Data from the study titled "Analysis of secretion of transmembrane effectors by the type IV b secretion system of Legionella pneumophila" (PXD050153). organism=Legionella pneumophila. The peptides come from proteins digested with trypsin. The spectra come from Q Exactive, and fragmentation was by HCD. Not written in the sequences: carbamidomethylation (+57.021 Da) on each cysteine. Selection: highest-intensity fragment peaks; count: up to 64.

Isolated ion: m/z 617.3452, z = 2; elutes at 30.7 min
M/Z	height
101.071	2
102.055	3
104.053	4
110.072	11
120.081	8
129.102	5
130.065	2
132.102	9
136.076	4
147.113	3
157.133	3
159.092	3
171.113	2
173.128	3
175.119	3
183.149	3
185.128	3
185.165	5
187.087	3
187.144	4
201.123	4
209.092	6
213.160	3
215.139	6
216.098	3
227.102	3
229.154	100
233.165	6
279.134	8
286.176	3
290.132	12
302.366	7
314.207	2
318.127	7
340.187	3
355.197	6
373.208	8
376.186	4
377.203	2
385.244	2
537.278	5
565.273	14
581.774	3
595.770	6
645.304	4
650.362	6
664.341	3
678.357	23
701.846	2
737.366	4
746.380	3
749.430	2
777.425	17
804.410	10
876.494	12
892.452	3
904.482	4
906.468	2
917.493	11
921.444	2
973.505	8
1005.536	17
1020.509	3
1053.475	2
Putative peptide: LANEHIVVEPL
Match confidence: almost certain, 99%
Runners-up: n/a
Modified residues: none
Calculated mass: 1232.6765 Da
Bonds covered: 7 of 10
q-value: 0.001
Species: Legionella pneumophila
Peptide ends: one end was not made by the enzyme
What each peak is: 102.055 = immonium E, 110.072 = immonium H, 132.102 = y1, 157.133 = a2, 185.128 = b2, 185.165 = int(IV-CO), 209.092 = int(EP-H2O), 213.160 = int(IV), 227.102 = int(EP), 229.154 = y2, 340.187 = y3-H2O, 537.278 = a5, 565.273 = b5, 650.362 = a6, 678.357 = b6, 749.430 = a7, 777.425 = b7, 876.494 = b8, 1005.536 = b9